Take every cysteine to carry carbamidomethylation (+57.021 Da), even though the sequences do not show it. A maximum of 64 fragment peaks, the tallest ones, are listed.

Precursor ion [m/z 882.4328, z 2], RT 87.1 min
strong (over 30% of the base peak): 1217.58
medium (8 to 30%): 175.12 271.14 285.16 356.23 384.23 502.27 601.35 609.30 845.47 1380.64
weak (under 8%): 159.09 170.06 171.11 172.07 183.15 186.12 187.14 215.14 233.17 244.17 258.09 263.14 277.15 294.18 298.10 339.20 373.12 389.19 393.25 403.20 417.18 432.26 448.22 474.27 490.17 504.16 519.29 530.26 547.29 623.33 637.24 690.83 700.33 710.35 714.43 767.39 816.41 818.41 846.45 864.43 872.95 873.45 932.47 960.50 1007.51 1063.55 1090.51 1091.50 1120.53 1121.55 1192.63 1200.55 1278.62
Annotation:
175.12  y1+ +R
601.35  y6+
714.43  y7+ +I
845.47  y8+ +M
960.50  y9+ +D
1120.53  y10+ +C
1217.58  y11+ +P
609.30  y11++
1380.64  y12+ +Y
690.83  y12++
171.11  b2+ +LG
285.16  b3+ +N
384.23  b4+ +V
547.29  b5+ +Y
1200.55  y11-NH3+
530.26  b5-NH3+
356.23  a4+
519.29  a5+
172.07  int(GN)
258.09  int(PC)
263.14  int(VY)
271.14  int(GNV)
373.12  int(PCD)
504.16  int(PCDM)
Shortlist:
* LGNVYPCDMIGGQIAR 99%
Mods: only the fixed ones
Error: +0.9 ppm
Explained intensity: 65%
Taxon: Bombyx mori
Measured neutral mass: 1762.851 Da

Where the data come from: The sample material stems from Bombyx mori. enzyme=trypsin. MS instrument: Orbitrap Exploris 480 | fragmentation: HCD.